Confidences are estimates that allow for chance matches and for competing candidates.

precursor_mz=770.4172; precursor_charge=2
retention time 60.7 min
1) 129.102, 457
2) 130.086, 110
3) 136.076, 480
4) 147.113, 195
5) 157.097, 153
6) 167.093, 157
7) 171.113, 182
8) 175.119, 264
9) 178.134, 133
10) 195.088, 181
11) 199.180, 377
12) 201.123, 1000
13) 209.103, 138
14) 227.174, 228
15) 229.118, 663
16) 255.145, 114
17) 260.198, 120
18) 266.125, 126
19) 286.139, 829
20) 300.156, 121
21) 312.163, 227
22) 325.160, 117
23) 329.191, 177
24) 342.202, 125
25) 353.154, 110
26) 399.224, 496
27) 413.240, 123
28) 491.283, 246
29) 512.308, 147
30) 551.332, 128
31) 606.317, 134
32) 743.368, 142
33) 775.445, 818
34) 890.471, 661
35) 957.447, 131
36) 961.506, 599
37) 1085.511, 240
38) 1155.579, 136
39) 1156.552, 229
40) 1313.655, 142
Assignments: [(175.119, "y1 +R"), (329.191, "y3 +GP"), (775.445, "y7"), (890.471, "y8 +N(deam)"), (961.506, "y9 +A"), (1155.579, "y11 +GH"), (1313.655, "y13 +SA"), (227.174, "b2 +LL"), (606.317, "b12^2"), (255.145, "y2-NH3"), (312.163, "y3-NH3"), (199.180, "a2"), (266.125, "AGH internal"), (286.139, "N(deam)GI internal"), (353.154, "SAGH internal"), (399.224, "N(deam)GIL internal"), (136.076, "imm Y")]
Matches:
* LLSAGHAN(deam)GILYGPR: 98%
PTMs: deamidation on N8
Formula: C69H110N20O20
Monoisotopic mass: 1538.8205 Da
Precursor mass error: -0.4 ppm
Backbone bonds with an ion: 7 of 14
From protein: Lipoprotein (PMI2886, B4EZI8)
Position in protein: 195-209
Taxon: Proteus mirabilis

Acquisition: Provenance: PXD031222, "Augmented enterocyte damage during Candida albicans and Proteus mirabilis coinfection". The study covers Candida albicans and Proteus mirabilis HI4320. Experimental condition: strain: HI4320; medium: KBM cell culture medium; treatment: none (unconditioned medium); time: 5 h. Proteolytic enzyme: trypsin. MS used: Q Exactive HF.